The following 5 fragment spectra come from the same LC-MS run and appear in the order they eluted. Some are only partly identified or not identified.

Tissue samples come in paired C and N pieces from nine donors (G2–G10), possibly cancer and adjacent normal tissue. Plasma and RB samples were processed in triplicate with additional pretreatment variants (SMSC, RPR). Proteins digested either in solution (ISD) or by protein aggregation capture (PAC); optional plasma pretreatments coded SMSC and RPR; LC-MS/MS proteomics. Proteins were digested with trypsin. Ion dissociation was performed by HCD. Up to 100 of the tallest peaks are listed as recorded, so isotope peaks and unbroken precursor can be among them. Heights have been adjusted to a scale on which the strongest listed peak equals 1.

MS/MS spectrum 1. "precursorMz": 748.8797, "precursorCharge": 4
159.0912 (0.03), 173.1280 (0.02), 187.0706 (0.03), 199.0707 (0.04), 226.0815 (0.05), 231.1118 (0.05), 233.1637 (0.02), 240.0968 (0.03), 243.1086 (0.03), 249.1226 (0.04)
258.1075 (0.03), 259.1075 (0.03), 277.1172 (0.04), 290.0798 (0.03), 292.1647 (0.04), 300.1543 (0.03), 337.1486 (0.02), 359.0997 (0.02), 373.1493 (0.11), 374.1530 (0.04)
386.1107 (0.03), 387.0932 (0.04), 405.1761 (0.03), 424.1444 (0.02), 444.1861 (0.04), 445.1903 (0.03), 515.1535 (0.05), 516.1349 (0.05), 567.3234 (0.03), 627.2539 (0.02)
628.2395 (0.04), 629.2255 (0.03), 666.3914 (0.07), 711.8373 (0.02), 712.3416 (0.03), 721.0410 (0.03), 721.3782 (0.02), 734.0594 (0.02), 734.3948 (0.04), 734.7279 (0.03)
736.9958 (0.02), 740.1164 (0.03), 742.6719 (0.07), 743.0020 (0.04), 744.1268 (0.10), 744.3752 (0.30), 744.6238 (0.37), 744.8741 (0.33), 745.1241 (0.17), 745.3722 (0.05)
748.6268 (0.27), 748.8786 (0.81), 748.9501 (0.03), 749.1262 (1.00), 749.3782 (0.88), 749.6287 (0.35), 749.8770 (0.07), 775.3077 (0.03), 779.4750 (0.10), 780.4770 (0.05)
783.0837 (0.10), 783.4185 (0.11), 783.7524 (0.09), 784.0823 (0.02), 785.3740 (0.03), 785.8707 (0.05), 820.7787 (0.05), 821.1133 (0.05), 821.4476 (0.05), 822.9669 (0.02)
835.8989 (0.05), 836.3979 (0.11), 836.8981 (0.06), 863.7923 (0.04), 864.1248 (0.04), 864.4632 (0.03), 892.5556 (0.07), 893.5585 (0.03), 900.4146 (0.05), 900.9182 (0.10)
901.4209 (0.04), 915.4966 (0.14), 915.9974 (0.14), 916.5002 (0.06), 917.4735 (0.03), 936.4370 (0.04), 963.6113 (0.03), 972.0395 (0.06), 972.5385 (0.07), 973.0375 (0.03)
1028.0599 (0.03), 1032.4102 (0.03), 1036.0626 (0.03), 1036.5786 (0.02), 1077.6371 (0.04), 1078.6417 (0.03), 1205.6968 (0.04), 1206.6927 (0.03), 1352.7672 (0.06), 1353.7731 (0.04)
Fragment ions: b2-NH3 226.0815 | b2 243.1086 | internal-LGE 300.1543 | b3-NH3 386.1107 | internal-FEQ 405.1761 | b4-NH3 515.1535 | y4 567.3234 | b5-H2O 627.2539 | b5-NH3 628.2395 | y5 666.3914 | y18+++ 734.0594 | y18+++ 13C 734.3948 | y18+++ 13C2 734.7279 | prec-H2O++++ 744.1268 | prec-NH3++++ 744.3752 | prec-NH3++++ 13C 744.6238 | prec-NH3++++ 13C2 744.8741 | prec-NH3++++ 13C3 745.1241 | prec++++ 748.6268 | prec++++ 13C 748.8786 | prec++++ 13C2 749.1262 | prec++++ 13C3 749.3782 | b6-NH3 775.3077 | y6 779.4750 | y6 13C 780.4770 | y19+++ 783.0837 | y19+++ 13C 783.4185 | y19+++ 13C2 783.7524 | y19+++ 13C3 784.0823 | y20+++ 820.7787 | y20+++ 13C 821.1133 | y20+++ 13C2 821.4476 | y21+++ 863.7923 | y21+++ 13C 864.1248 | y21+++ 13C2 864.4632 | y7 892.5556 | y7 13C 893.5585 | y15++ 915.4966 | y15++ 13C 915.9974 | y15++ 13C2 916.5002 | y16++ 972.0395 | y16++ 13C 972.5385 | y16++ 13C2 973.0375 | b8-NH3 1032.4102 | y17++ 1036.0626 | y9 1077.6371 | y9 13C 1078.6417 | y10 1205.6968 | y10 13C 1206.6927 | y11 1352.7672 | y11 13C 1353.7731
Top candidate: QNC(+57.02)ELFEQLGEYKFQNALLVRYTK picked at isotope +1
Confidence in the match: toss-up, 55%
Other candidates: QN(+0.98)C(+57.02)ELFEQLGEYKFQNALLVRYTK - long shot, 30%; other - long shot, 15%

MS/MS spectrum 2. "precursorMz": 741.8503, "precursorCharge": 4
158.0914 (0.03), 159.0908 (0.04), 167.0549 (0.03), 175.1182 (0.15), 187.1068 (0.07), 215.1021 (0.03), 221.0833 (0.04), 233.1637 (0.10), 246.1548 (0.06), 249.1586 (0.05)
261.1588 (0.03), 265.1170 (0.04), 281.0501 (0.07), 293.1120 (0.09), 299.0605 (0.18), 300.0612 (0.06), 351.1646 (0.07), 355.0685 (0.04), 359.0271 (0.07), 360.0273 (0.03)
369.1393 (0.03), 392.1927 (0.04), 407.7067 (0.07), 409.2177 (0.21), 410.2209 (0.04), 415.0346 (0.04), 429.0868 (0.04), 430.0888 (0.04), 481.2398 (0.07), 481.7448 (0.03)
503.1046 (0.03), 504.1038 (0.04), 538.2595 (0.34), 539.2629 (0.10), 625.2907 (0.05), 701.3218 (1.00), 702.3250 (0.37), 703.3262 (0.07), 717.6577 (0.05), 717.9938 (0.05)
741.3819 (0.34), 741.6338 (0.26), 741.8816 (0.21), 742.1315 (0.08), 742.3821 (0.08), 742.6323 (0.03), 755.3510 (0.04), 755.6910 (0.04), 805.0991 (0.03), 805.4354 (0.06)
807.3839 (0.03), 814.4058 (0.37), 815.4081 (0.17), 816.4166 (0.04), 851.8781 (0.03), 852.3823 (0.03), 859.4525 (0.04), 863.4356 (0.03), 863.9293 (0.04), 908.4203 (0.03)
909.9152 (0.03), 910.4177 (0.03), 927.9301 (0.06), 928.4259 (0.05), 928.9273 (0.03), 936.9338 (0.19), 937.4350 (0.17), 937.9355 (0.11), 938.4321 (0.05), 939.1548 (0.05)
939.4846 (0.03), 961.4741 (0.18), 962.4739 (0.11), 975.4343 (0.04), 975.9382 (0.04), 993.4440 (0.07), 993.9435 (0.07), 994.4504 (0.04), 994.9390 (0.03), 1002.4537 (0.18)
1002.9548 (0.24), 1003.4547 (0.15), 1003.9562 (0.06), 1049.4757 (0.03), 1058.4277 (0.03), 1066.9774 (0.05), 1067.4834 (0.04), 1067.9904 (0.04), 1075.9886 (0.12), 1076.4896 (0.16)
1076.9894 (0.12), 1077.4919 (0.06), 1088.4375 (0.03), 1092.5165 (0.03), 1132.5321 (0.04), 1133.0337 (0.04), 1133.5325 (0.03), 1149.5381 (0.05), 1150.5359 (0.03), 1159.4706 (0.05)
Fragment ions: y1-NH3 158.0914 | y1 175.1182 | a2 187.1068 | b2 215.1021 | internal-FL-CO 233.1637 | y2 246.1548 | internal-FL 261.1588 | internal-YE-CO 265.1170 | internal-YE 293.1120 | y5++ 351.1646 | y3-NH3 392.1927 | y6++ 407.7067 | y3 409.2177 | y3 13C 410.2209 | y7++ 481.2398 | y7++ 13C 481.7448 | y4 538.2595 | y4 13C 539.2629 | y5 701.3218 | y5 13C 702.3250 | y5 13C2 703.3262 | b17+++ 717.6577 | b17+++ 13C 717.9938 | b18+++ 755.3510 | b18+++ 13C 755.6910 | y6 814.4058 | y6 13C 815.4081 | y6 13C2 816.4166 | b13++ 851.8781 | b13++ 13C 852.3823 | b14++ 908.4203 | b15-H2O++ 927.9301 | b15-H2O++ 13C 928.4259 | b15-H2O++ 13C2 928.9273 | b15++ 936.9338 | b15++ 13C 937.4350 | b15++ 13C2 937.9355 | b15++ 13C3 938.4321 | y7 961.4741 | y7 13C 962.4739 | b16-H2O++ 993.4440 | b16-H2O++ 13C 993.9435 | b16-H2O++ 13C2 994.4504 | b16++ 1002.4537 | b16++ 13C 1002.9548 | b16++ 13C2 1003.4547 | b16++ 13C3 1003.9562 | b17-H2O++ 1066.9774 | b17-H2O++ 13C 1067.4834 | b17-H2O++ 13C2 1067.9904 | b17++ 1075.9886 | b17++ 13C 1076.4896 | b17++ 13C2 1076.9894 | b17++ 13C3 1077.4919 | y8 1092.5165 | b18++ 1132.5321 | b18++ 13C 1133.0337 | b18++ 13C2 1133.5325 | y9 1149.5381 | y9 13C 1150.5359
Top candidate: DVC(+57.02)K(+162.05)NYAEAKDVFLGMFLYEYAR
Confidence in the match: toss-up, 60%
Other candidates: DVC(+57.02)KNYAEAK(+162.05)DVFLGMFLYEYAR - long shot, 10%; other - long shot, 30%
The fragments leave the site open.

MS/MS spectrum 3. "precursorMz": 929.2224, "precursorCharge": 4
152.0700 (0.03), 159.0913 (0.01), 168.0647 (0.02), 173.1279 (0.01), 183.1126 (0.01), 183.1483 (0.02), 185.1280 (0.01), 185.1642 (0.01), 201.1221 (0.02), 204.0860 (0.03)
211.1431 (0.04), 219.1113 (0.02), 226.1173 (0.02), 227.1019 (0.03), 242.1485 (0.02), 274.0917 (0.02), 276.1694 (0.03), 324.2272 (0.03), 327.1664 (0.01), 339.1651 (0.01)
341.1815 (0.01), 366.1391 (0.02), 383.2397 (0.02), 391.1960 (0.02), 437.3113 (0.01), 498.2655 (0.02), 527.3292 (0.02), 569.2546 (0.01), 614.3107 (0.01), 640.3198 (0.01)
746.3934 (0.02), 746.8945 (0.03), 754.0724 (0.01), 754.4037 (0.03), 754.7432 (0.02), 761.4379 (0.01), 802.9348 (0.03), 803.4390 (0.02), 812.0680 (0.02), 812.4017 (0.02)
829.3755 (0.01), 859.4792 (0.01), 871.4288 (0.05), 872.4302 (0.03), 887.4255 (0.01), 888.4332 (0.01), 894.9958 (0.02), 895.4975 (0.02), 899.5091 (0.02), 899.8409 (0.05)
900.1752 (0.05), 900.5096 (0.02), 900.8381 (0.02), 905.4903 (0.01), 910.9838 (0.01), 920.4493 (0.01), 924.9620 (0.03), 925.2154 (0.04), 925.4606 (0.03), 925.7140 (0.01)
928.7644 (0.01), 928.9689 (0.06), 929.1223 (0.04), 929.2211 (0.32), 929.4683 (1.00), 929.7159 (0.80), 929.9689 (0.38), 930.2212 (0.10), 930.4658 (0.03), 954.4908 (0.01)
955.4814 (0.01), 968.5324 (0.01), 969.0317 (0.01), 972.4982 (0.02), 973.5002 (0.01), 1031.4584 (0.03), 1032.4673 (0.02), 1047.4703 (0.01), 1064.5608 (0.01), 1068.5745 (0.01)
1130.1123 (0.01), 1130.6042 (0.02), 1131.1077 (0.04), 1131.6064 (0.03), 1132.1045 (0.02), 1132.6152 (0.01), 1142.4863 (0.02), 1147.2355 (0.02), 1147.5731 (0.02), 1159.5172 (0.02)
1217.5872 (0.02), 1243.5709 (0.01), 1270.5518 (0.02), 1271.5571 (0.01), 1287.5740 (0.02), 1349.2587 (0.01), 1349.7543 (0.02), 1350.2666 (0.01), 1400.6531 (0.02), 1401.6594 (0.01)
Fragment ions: none
Top candidate: unidentified

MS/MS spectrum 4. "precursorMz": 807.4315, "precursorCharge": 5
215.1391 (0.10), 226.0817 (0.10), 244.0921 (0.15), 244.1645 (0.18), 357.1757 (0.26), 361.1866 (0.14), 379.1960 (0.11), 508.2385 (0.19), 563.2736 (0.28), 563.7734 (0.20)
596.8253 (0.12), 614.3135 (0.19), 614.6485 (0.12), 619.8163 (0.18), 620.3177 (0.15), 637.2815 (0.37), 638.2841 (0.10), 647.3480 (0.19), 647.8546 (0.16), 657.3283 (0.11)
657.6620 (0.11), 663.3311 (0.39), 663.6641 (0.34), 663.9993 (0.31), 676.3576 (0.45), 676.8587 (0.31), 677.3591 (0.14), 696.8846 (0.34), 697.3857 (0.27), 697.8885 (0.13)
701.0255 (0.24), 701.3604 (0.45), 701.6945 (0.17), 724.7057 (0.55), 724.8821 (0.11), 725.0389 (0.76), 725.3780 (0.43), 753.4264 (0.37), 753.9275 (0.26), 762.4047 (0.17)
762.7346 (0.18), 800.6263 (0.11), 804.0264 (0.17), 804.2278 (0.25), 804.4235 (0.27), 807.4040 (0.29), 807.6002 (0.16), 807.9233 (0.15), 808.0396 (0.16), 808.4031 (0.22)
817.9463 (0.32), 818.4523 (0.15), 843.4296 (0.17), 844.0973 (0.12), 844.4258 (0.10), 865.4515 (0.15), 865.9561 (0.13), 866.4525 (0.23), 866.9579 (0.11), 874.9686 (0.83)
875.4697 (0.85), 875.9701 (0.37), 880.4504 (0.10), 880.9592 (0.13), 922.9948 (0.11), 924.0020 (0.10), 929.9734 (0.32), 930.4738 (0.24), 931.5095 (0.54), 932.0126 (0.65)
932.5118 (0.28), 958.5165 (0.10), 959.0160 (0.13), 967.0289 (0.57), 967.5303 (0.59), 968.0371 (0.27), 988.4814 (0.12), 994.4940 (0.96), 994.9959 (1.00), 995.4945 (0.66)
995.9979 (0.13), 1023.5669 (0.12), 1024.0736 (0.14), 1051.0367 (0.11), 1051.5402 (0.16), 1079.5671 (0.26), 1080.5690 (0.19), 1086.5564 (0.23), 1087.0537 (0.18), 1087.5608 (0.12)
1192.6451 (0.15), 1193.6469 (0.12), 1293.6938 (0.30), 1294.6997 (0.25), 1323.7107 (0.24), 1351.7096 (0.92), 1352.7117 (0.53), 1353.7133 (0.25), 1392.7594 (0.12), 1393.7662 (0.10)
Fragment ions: internal-TL 215.1391 | internal-NE-H2O 226.0817 | internal-NE 244.0921 | y2 244.1645 | internal-LNE 357.1757 | internal-PPPS 379.1960 | internal-PPPSE 508.2385 | b10++ 563.2736 | b10++ 13C 563.7734 | y11++ 596.8253 | b11++ 619.8163 | b11++ 13C 620.3177 | internal-PPPSEE 637.2815 | internal-PPPSEE 13C 638.2841 | y12++ 647.3480 | y12++ 13C 647.8546 | b12++ 676.3576 | b12++ 13C 676.8587 | b12++ 13C2 677.3591 | y13++ 696.8846 | y13++ 13C 697.3857 | y13++ 13C2 697.8885 | b19+++ 701.0255 | b19+++ 13C 701.3604 | b19+++ 13C2 701.6945 | b20+++ 724.7057 | b13++ 724.8821 | b20+++ 13C 725.0389 | b20+++ 13C2 725.3780 | y14++ 753.4264 | y14++ 13C 753.9275 | b21+++ 762.4047 | b21+++ 13C 762.7346 | prec-NH3^5 804.0264 | prec-NH3^5 13C 804.2278 | prec-NH3^5 13C2 804.4235 | y15++ 817.9463 | y15++ 13C 818.4523 | b23+++ 843.4296 | b16++ 865.4515 | b16++ 13C 865.9561 | y16-NH3++ 866.4525 | y16-NH3++ 13C 866.9579 | y16++ 874.9686 | y16++ 13C 875.4697 | y16++ 13C2 875.9701 | y17-NH3++ 922.9948 | b17++ 929.9734 | b17++ 13C 930.4738 | y17++ 931.5095 | y17++ 13C 932.0126 | y17++ 13C2 932.5118 | y18-NH3++ 958.5165 | y18-NH3++ 13C 959.0160 | y18++ 967.0289 | y18++ 13C 967.5303 | y18++ 13C2 968.0371 | b9 988.4814 | b18++ 994.4940 | b18++ 13C 994.9959 | b18++ 13C2 995.4945 | b18++ 13C3 995.9979 | y19++ 1023.5669 | y19++ 13C 1024.0736 | b19++ 1051.0367 | b19++ 13C 1051.5402 | y10 1079.5671 | y10 13C 1080.5690 | b20++ 1086.5564 | b20++ 13C 1087.0537 | b20++ 13C2 1087.5608 | y11 1192.6451 | y11 13C 1193.6469 | y12 1293.6938 | y12 13C 1294.6997 | a12 1323.7107 | b12 1351.7096 | b12 13C 1352.7117 | b12 13C2 1353.7133 | y13 1392.7594 | y13 13C 1393.7662
Top candidate: SGNTFRPEVHLLPPPSEELALNELVTLTCLARGFSPK
Confidence in the match: near certain, 99%
Other candidates: none close
Modifications: none; Bonds covered: 18 of 36; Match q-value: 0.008

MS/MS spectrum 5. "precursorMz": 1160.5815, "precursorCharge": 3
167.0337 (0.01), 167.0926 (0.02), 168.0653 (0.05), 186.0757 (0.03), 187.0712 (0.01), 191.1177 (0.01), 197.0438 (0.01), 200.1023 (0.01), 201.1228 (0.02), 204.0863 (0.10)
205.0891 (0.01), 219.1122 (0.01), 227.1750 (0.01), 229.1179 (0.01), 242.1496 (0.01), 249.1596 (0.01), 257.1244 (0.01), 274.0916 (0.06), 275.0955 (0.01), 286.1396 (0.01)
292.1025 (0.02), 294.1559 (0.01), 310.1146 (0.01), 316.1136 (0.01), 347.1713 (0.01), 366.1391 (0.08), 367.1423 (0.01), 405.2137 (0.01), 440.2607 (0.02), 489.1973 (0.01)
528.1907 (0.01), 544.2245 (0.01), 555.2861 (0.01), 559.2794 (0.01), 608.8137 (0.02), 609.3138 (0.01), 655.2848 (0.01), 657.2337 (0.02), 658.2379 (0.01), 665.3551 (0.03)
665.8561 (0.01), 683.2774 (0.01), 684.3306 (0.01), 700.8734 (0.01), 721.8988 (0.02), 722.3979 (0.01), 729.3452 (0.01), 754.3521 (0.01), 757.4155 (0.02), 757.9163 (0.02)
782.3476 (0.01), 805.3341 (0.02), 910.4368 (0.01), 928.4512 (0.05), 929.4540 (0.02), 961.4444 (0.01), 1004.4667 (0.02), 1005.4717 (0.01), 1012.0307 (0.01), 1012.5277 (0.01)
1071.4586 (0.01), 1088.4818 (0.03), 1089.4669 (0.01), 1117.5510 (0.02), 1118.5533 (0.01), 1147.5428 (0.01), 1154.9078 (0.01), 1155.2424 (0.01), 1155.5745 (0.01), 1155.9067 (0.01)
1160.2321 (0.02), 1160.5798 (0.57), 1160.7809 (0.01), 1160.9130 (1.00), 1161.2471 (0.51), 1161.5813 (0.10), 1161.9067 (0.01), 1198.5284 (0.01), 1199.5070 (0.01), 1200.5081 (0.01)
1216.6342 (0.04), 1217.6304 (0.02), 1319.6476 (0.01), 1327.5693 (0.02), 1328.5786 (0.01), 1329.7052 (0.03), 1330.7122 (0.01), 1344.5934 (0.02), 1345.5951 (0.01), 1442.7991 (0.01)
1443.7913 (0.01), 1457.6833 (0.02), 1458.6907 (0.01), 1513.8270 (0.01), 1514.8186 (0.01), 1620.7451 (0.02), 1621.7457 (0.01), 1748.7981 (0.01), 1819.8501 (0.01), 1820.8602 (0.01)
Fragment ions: internal-GE 187.0712 | internal-AF-CO 191.1177 | internal-AQ 200.1023 | a2 201.1228 | internal-AF 219.1122 | internal-LI 227.1750 | b2 229.1179 | internal-LQ 242.1496 | internal-QQ 257.1244 | b3 286.1396 | internal-H(+57.02)V 294.1559 | internal-DH(+57.02) 310.1146 | internal-GEE 316.1136 | internal-FAQ 347.1713 | internal-QYL 405.2137 | y3 440.2607 | internal-PFED 489.1973 | b5 544.2245 | y4 555.2861 | b10++ 559.2794 | b11++ 608.8137 | b11++ 13C 609.3138 | b12++ 665.3551 | b12++ 13C 665.8561 | internal-PFEDH(+57.02) 683.2774 | y5 684.3306 | b13++ 721.8988 | b13++ 13C 722.3979 | y11++ 729.3452 | b14++ 757.4155 | b14++ 13C 757.9163 | internal-PFEDH(+57.02)V 782.3476 | b7 805.3341 | y7 928.4512 | y7 13C 929.4540 | b9 1004.4667 | b9 13C 1005.4717 | b18++ 1012.0307 | b18++ 13C 1012.5277 | y8-NH3 1071.4586 | y8 1088.4818 | b10 1117.5510 | b10 13C 1118.5533 | prec-NH3+++ 1154.9078 | prec-NH3+++ 13C 1155.2424 | prec-NH3+++ 13C2 1155.5745 | prec-NH3+++ 13C3 1155.9067 | prec+++ 1160.5798 | prec+++ 13C 1160.9130 | prec+++ 13C2 1161.2471 | prec+++ 13C3 1161.5813 | y9-H2O 1198.5284 | y9-NH3 1199.5070 | y9-NH3 13C 1200.5081 | y10-NH3 1327.5693 | y10-NH3 13C 1328.5786 | b12 1329.7052 | b12 13C 1330.7122 | y10 1344.5934 | y10 13C 1345.5951 | b13 1442.7991 | b13 13C 1443.7913 | y11 1457.6833 | y11 13C 1458.6907 | b14 1513.8270 | b14 13C 1514.8186 | y12 1620.7451 | y12 13C 1621.7457 | y13 1748.7981 | y14 1819.8501 | y14 13C 1820.8602
Top candidate: DLGEENFKALVLIAFAQYLQQC(+57.02)PFEDH(+57.02)VK
Confidence in the match: likely, 70%
Other candidates: other - long shot, 30%